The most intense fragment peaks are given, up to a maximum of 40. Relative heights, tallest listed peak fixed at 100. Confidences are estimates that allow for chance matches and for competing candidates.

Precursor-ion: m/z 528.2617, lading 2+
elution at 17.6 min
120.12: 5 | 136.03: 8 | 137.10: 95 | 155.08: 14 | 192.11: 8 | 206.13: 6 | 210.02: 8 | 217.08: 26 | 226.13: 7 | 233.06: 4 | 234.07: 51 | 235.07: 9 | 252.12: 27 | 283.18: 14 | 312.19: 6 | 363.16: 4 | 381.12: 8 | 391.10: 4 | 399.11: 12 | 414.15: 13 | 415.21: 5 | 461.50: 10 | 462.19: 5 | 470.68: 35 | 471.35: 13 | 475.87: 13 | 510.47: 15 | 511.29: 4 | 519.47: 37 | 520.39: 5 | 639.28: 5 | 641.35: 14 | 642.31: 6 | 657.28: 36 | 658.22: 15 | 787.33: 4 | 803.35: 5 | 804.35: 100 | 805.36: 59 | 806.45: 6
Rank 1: DK[Label:13C(6)15N(2)]FENMGAK[Label:13C(6)15N(2)]
Match probability: 0.99
Monoisotopic mass: 1054.5088 Da
Precursor mass error: +0.0 ppm
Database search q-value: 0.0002
Protein match: Heat shock protein 60, mitochondrial (HSP60, P19882)
Residues: 85-93
Organism: Saccharomyces cerevisiae
Order not shown by the fragments: E4-N5
Explained peaks: 155.08 y1 +K[Label:13C(6)15N(2)] | 226.13 y2 +A | 283.18 y3 +G | 414.15 y4 +M | 657.28 y6 +EN | 804.35 y7 +F | 470.68 y8++ +K[Label:13C(6)15N(2)] | 252.12 b2 +DK[Label:13C(6)15N(2)] | 399.11 b3 +F | 642.31 b5 +EN | 137.10 y1-H2O | 639.28 y6-H2O | 787.33 y7-NH3 | 234.07 b2-H2O | 381.12 b3-H2O | 519.47 precursor-H2O++ | 120.12 F immonium | 415.21 y4 M+1 | 658.22 y6 M+1 | 805.36 y7 M+1

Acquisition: Source species: Saccharomyces cerevisiae. Digestion was done with trypsin. Spectra were recorded on Orbitrap Fusion using HCD fragmentation. Fragment m/z values are accurate only to about 0.5.